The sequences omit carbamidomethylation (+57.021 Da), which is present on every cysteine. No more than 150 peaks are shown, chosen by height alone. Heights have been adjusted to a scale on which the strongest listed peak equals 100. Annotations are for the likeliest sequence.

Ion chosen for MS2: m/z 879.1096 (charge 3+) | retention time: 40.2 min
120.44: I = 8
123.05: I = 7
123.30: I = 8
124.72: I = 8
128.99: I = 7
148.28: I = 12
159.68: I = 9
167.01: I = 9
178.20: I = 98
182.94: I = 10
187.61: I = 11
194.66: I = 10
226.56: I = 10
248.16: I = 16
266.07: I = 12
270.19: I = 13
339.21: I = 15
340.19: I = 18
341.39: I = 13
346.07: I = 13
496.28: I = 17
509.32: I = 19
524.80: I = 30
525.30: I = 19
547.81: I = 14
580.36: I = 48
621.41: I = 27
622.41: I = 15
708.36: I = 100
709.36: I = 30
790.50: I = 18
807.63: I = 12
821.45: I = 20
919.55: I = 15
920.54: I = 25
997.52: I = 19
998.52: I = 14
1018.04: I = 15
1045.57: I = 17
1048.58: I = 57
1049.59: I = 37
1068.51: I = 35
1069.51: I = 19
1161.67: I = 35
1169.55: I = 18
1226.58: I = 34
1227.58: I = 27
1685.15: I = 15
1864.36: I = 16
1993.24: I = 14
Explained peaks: 248.16 -> y2; 496.28 -> y4; 708.36 -> y6; 821.45 -> y7; 1068.51 -> y9; 1169.55 -> y10; 1226.58 -> y11; 270.19 -> b2; 509.32 -> b5; 580.36 -> b6; 339.21 -> b7^2+; 790.50 -> b8; 919.55 -> b9; 1048.58 -> b10; 524.80 -> b10^2+; 1161.67 -> b11; 340.19 -> int PLE; 525.30 -> b10^2+ M+1; 709.36 -> y6 M+1; 1049.59 -> b10 M+1; 1069.51 -> y9 M+1; 1227.58 -> y11 M+1
Likeliest peptide: LRPAAAPLEELTM[Oxidation]GTSCLPDTFTK
Estimated probability: 99%
Lower-ranked matches: nothing close
Modifications: oxidation on M13
Monoisotopic mass: 2634.3033 Da
Cleavages seen: 15 of 23
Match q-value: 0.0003
Protein match: General transcription factor 3C polypeptide 1 (GTF3C1, Q12789)
Location: 1688-1711
Order taken from the database: L1-R2, P3-A5, T12-M13, S16-C17, P19-D20, T21-F22, T23-K24

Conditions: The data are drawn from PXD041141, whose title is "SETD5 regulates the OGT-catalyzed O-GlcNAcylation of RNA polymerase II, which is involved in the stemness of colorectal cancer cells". The biological source of the sample is Homo sapiens. The sample: material: cells; genotype: overexpression of Flag-tagged SETD5 and OGT; treatment: Thiamet-G (OGA inhibitor); extract: anti-FLAG immunoprecipitation, SETD5 gel band in-gel tryptic digest. The peptides result from digestion with trypsin. Mass spectrometer Orbitrap Fusion Lumos, fragmentation HCD.